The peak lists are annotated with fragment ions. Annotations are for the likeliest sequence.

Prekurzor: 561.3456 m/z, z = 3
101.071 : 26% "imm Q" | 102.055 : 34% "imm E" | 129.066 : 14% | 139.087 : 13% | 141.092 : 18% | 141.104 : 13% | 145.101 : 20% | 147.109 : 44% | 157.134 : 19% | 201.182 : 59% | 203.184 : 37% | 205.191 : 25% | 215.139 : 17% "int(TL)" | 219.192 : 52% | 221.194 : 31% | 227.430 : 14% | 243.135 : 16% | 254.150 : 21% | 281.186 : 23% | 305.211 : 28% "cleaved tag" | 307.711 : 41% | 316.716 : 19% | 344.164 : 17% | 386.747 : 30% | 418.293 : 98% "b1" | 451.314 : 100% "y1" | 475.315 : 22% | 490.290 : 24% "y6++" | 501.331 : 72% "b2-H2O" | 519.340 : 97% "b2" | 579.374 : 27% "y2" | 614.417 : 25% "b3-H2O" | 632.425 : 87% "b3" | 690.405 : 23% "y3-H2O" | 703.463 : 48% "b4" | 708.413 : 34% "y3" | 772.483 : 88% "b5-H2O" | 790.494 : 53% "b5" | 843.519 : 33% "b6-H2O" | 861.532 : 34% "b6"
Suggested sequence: [iTRAQ8plex]-LTLASALEQK[iTRAQ8plex]
Match confidence: near certain
Modified residues: an iTRAQ 8-plex tag on the N-terminus and an iTRAQ 8-plex tag on K10
Molecular formula: C61[13C]14H132N18[15N]2O22
Explained intensity: 63%
Stretches of unproven order: none

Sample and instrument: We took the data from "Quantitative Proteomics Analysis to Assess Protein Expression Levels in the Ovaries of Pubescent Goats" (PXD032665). The sample material stems from Capra hircus. The protease here was trypsin. Data were collected on Q Exactive HF.